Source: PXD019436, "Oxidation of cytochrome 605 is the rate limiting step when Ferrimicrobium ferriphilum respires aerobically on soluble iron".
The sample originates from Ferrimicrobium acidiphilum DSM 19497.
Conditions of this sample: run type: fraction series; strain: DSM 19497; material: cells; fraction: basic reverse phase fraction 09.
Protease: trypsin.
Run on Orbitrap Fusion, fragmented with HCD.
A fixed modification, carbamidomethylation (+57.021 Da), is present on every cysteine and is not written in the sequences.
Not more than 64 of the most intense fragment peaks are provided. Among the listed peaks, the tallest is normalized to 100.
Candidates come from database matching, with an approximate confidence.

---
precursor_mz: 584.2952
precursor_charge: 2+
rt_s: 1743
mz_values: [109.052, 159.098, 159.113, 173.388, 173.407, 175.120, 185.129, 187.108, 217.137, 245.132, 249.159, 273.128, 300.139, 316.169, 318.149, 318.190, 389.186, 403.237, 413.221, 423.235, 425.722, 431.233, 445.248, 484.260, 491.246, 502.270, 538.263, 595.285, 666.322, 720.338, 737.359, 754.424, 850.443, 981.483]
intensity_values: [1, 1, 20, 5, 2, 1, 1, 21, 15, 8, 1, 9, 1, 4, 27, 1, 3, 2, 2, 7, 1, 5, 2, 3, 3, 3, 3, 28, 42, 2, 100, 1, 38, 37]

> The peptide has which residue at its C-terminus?
R = arginine.

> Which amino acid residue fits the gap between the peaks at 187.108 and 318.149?
Spacing 131.041 -> methionine (M), residue mass 131.040.

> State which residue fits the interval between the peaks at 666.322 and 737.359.
The peaks are 71.037 apart, matching alanine (A) with residue mass 71.037.

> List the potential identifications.
SVMIAAGDTFR
Conf.: almost certain
Next best: -

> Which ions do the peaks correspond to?
159.113: a2
175.120: y1
185.129: IA internal
187.108: b2
217.137: MI-CO internal
245.132: MI internal
300.139: b3-H2O
316.169: MIA internal
318.149: b3
403.237: a4
413.221: b4-H2O
423.235: y3
425.722: y8++
431.233: b4
484.260: b5-H2O
491.246: y9++
502.270: b5
538.263: y4
595.285: y5
666.322: y6
720.338: y7-NH3
737.359: y7
850.443: y8
981.483: y9

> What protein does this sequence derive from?
Signal recognition particle receptor FtsY (ftsY, A0A0D8FW63), residues 224 to 234.

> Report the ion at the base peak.
Identity of m/z 737.359: y7 - the last 7 residues (AAGDTFR), charge 1+.